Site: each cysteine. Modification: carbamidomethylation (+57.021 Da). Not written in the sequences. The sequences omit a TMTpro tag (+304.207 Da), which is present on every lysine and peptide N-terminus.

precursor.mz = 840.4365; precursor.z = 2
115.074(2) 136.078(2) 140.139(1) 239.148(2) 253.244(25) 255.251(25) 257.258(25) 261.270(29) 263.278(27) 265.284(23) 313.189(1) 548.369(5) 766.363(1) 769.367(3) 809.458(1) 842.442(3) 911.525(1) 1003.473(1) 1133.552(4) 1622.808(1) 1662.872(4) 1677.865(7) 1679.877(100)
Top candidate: SDFDFSEPK
Confidence: 0.90
Mods: only the fixed ones
Theoretical neutral mass: 1678.8699 Da
Intensity explained: 37%
Bond coverage: 3 of 8
Observed mass: 1678.858 Da
Order taken from the database: S1-D4, F5-S6, P8-K9
Labelled peaks:
548.369: y2
911.525: y5
769.367: b4
1003.473: b6
1679.877: parent

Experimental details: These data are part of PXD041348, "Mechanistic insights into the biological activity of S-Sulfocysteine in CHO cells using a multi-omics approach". Taxonomy: Cricetulus griseus. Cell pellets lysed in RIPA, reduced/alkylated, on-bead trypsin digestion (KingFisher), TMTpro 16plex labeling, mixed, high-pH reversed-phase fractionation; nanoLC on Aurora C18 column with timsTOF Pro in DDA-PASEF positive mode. Sample details: run type: fraction series; strain: CHO-K1 GS; material: cells; extract: tryptic peptides, high pH reversed-phase fraction; fraction: fraction 2. Enzymatic digestion was performed using trypsin. The instrument used was timsTOF Pro.